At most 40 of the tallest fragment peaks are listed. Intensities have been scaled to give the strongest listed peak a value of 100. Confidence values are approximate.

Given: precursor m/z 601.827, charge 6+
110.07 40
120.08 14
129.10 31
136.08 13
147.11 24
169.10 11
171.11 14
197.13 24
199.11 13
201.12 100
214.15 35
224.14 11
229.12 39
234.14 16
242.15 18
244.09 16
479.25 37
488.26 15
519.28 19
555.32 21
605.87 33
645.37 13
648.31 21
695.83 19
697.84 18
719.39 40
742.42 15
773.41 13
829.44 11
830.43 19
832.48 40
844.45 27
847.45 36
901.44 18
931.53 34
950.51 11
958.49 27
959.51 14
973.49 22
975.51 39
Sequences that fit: {"QLPAAAPDKTEVTGDHIPTPQDLPQRKPSLVASK": "60%"}
Observed mass: 3604.918 Da
Labelled peaks: [(110.07, "H immonium"), (129.10, "y1-H2O"), (147.11, "y1"), (214.15, "a2"), (224.14, "b2-H2O"), (234.14, "y2"), (242.15, "b2"), (488.26, "b10-H2O++"), (555.32, "y15+++"), (605.87, "y11++"), (832.48, "y15++"), (931.53, "y17++")]
Probable co-eluting peptide: DIQQSLADVSK [z=2] - b2 229.12, y5 519.28, y7 719.39, y8 847.45, y9 975.51

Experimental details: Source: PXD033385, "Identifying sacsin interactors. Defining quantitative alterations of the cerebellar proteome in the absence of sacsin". Species in the dataset: Homo sapiens and Mus musculus. Sample details: strain: C57BL/6; material: cerebellum; genotype: wild type; extract: whole tissue lysate (8 M urea); method: Orbitrap Exploris 480. Protein cleavage by trypsin. Peptides were fragmented with HCD.